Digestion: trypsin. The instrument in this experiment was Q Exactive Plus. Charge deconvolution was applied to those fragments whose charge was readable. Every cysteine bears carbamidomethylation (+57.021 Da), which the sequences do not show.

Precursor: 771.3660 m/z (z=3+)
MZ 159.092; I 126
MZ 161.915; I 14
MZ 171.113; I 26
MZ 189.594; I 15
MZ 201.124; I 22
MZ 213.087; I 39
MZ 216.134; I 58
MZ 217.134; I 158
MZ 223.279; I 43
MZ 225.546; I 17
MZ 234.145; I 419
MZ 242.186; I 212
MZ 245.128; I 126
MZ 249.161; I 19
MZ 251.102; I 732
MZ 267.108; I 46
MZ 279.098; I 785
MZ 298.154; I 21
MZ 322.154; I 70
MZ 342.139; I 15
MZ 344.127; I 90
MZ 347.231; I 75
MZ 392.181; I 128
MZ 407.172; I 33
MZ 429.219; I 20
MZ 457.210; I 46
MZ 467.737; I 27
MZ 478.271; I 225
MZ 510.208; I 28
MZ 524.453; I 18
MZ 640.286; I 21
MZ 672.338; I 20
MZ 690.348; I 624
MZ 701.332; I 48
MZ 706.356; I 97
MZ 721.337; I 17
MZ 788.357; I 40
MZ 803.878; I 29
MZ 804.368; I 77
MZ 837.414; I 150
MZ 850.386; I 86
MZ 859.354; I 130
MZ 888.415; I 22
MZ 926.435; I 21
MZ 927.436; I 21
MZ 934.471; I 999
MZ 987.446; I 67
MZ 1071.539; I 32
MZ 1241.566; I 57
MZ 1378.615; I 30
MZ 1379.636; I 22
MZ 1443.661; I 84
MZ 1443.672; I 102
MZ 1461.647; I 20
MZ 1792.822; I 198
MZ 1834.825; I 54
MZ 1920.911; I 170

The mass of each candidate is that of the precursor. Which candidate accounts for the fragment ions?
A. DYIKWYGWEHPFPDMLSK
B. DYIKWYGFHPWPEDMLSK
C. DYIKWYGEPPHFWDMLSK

A
b and y ions matched: 19 for A, 12 for B and 12 for C.

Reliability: 99%
Labelled peaks:
- y8, 934.471
- b2, 279.098
- a2, 251.102
- y6, 690.348
- y2, 234.145
- y4, 478.271
- internal IK, 242.186
- y14, 1792.822
- y15, 1920.911
- internal PF-CO, 217.134
- y7, 837.414
- b3, 392.181
- imm(W), 159.092
- internal PF, 245.128
- y12, 1443.672
- b5, 706.356
- internal PDM, 344.127
- y3, 347.231
- y2-H2O, 216.134
- b9, 1241.566
- b14, 1834.825
- internal PFPDML, 701.332
- internal PFPD, 457.210
- internal EH, 267.108
- internal PD, 213.087
- internal WYG, 407.172
- y9, 1071.539
- b10, 1378.615
- y13²⁺, 803.878
- internal GWEH, 510.208
- y8²⁺, 467.737
- internal LS, 201.124
- b7 13C, 927.436
- b7, 926.435
- y6-H2O, 672.338